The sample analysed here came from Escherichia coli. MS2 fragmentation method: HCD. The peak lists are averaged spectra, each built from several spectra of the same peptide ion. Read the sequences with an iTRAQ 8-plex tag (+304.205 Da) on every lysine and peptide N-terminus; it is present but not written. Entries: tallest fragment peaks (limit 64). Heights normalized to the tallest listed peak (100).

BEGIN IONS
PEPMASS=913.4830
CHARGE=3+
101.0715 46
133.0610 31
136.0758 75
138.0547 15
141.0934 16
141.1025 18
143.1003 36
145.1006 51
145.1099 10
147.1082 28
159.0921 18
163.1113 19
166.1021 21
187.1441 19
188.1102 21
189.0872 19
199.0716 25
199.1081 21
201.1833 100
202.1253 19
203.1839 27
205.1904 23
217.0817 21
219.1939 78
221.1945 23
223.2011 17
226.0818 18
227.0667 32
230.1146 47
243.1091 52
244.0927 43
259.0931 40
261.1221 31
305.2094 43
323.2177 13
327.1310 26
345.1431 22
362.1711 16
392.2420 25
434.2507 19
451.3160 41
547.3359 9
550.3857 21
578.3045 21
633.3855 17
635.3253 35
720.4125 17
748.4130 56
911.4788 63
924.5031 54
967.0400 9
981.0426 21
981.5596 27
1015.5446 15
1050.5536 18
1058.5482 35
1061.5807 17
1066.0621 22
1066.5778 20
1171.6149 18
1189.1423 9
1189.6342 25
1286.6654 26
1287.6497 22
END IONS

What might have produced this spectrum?
SGEGLYFIDKELSTLDTQN
Confidence: 0.99
Other candidates: -

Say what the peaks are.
{"y1": 133.0610, "y2": 261.1221, "y3": 362.1711, "b1": 392.2420, "b3": 578.3045, "b4": 635.3253, "b5": 748.4130, "b6": 911.4788, "b7": 1058.5482, "b8": 1171.6149, "b9": 1286.6654, "b11 2+": 924.5031, "b12 2+": 981.0426, "b16 2+": 1189.1423, "y2-H2O": 243.1091, "y2-NH3": 244.0927, "y3-NH3": 345.1431, "b13-H2O 2+": 1015.5446, "b14-H2O 2+": 1066.0621, "b14-NH3 2+": 1066.5778, "a5": 720.4125, "Imm-Q": 101.0715, "Imm-Y": 136.0758, "intact tag": 305.2094, "b12 2+ isotope": 981.5596, "b16 2+ isotope": 1189.6342, "b9 isotope": 1287.6497}

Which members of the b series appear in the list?
b1, b3, b4, b5, b6, b7, b8, b9, b11, b12 and b16.

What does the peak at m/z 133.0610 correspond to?
The ion y1 accounts for m/z 133.0610: the last residue (N), charge 1+.

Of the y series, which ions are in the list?
y1, y2 and y3.